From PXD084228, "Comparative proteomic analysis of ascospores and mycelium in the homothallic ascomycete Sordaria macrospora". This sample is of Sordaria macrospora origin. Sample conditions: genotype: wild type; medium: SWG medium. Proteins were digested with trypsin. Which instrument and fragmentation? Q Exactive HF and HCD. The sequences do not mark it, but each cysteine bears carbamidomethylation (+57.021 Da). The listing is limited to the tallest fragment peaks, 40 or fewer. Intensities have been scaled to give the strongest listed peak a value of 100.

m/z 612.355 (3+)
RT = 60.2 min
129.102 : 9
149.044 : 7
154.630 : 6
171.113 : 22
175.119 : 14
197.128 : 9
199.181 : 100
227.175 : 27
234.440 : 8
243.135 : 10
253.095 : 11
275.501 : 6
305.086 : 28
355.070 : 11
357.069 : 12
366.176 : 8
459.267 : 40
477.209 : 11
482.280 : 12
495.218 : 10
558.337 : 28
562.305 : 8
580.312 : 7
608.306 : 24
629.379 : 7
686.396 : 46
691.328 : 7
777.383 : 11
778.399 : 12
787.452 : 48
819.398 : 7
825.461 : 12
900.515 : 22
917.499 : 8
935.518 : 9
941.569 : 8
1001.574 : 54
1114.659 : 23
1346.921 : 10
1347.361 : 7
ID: IIELDHLTITGAVNLGR (almost certain, 99%)
Calculated monoisotopic mass: 1834.0312 Da; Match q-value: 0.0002; Precursor neutral mass: 1834.043 Da
Peak assignments: AV internal (171.113), y1 (175.119), a2 (199.181), b2 (227.175), IE internal (243.135), DH internal (253.095), LDH internal (366.176), y4 (459.267), ELDH internal (495.218), y5 (558.337), y6 (629.379), y7 (686.396), b8 (935.518), y10 (1001.574), y11 (1114.659)